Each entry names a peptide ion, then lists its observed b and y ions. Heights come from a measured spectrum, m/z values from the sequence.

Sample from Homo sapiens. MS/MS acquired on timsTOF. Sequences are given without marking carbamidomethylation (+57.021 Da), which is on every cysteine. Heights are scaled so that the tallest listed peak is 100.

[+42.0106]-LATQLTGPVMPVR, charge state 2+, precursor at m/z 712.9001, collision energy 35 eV
227.139	52	b2
328.187	37	b3
371.240	32	y3
456.245	55	b4
502.281	21	y4
569.329	47	b5
670.377	26	b6
698.402	35	y6
727.398	14	b7
755.423	95	y7
824.451	54	b8
856.471	60	y8
923.520	38	b9
969.555	80	y9
1097.614	100	y10
1151.613	35	b11
1198.661	20	y11

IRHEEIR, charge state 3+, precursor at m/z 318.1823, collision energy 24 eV
333.172	48	b5++
389.714	53	b6++
417.246	100	y3
536.294	51	b4
546.288	25	y4
665.337	25	b5
683.347	25	y5

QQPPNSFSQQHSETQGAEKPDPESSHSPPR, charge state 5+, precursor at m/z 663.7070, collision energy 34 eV
257.124	18	b2
297.161	49	y5++
354.177	17	b3
369.224	28	y3
384.193	65	y7++
448.715	47	y8++
451.230	50	b4
456.257	47	y4
497.241	66	y9++
593.315	31	y5
603.281	65	y11++
652.305	29	b6
667.328	100	y12++
680.347	27	y6
731.850	26	y13++
767.368	18	y14++
767.379	24	y7
795.879	23	y15++
798.856	39	b14++
886.405	19	b8
910.432	45	y17++
974.953	39	y18++
993.475	18	y9
1018.469	20	y19++
1086.999	20	y20++
1205.555	12	y11
1333.650	22	y12
1462.692	15	y13

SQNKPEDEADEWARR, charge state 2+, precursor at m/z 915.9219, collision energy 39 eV
330.141	100	b3
458.236	40	b4
903.443	28	y7
928.401	14	b8
1032.486	24	y8
1147.513	24	y9
1615.746	34	y13

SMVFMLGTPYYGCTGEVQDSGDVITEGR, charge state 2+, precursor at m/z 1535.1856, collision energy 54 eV
462.231	80	y4
465.217	100	b4
596.257	90	b5
674.383	45	y6
846.432	75	y8
867.410	72	b8
933.464	55	y9

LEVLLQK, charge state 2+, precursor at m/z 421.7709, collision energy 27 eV
243.134	25	b2
275.171	54	y2
342.202	48	b3
388.255	78	y3
455.286	23	b4
501.340	24	y4
600.408	20	y5
729.451	100	y6

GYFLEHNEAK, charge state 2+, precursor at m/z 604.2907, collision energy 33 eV
368.160	74	b3
461.235	100	y4
598.294	48	y5
727.337	89	y6
747.346	36	b6
840.421	51	y7
987.489	29	y8
990.432	29	b8